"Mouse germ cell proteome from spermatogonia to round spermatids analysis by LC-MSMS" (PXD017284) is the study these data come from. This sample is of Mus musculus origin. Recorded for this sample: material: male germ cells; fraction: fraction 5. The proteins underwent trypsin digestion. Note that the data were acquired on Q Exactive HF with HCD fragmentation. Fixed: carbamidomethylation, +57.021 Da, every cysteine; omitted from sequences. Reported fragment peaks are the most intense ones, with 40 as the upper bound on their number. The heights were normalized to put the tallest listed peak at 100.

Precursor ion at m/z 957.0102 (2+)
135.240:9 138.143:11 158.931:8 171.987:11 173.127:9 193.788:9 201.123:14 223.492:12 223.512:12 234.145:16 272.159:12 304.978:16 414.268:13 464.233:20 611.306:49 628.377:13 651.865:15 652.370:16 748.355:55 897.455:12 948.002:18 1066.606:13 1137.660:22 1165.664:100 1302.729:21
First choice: SIAVTRPNNLVHFTESK
Certainty: secure, 99%
Alternatives: -
Formula: C84H137N25O26 | Monoisotopic mass: 1912.0167 Da | Mass error: -5.6 ppm | Bonds covered: 8 of 16 | Protein's organism: Mus musculus
Fragment ions:
m/z 173.13: a2+
m/z 201.12: b2+
m/z 234.15: y2+
m/z 272.16: b3+
m/z 464.23: y4+
m/z 611.31: y5+
m/z 628.38: b6+
m/z 651.87: b12++
m/z 652.37: b12++ isotope
m/z 748.36: y6+
m/z 948.00: precursor-H2O++
m/z 1066.61: b10+
m/z 1165.66: b11+
m/z 1302.73: b12+